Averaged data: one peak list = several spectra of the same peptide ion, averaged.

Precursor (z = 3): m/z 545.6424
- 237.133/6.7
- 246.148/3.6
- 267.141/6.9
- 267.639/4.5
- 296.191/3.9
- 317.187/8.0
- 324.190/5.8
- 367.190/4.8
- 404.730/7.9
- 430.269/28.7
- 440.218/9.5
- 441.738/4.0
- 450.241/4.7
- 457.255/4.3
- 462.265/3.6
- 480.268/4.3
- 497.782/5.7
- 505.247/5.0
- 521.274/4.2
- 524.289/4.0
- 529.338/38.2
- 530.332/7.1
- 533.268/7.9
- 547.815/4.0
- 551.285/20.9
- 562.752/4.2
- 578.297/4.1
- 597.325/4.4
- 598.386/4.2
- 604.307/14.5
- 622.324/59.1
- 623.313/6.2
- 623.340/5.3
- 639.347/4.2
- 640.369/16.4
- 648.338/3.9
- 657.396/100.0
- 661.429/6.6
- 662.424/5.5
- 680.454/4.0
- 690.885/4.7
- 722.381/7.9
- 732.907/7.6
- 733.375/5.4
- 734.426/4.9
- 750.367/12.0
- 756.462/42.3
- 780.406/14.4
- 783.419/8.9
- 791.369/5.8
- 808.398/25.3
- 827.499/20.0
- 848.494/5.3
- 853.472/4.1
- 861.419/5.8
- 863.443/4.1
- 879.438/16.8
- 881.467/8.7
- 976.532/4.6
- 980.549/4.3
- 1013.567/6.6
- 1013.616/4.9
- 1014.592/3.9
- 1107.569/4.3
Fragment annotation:
246.148  y2 +AR
317.187  y3 +A
430.269  y4 +L
529.338  y5 +V
657.396  y6 +Q
756.462  y7 +V
827.499  y8 +A
1013.567  y9 +W
237.133  b2 +HV
450.241  b4 +VN
551.285  b5 +T
622.324  b6 +A
808.398  b7 +W
879.438  b8 +A
440.218  b8²⁺
640.369  y6-NH3
690.885  y13-H2O²⁺
533.268  b5-H2O
267.141  b5-H2O²⁺
267.639  b5-NH3²⁺
604.307  b6-H2O
791.369  b7-NH3
861.419  b8-H2O
722.381  b14-NH3²⁺
780.406  a7
530.332  y5 isotope
Sequence: HVVNTAWAVQVLAAR, probability 99%
Monoisotopic mass: 1633.9053 Da; Bond coverage: 11 of 14; Stretches of unproven order: H1-V2, V3-N4, A14-R15

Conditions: Origin (species): Zea mays. Fragmentation type: CID.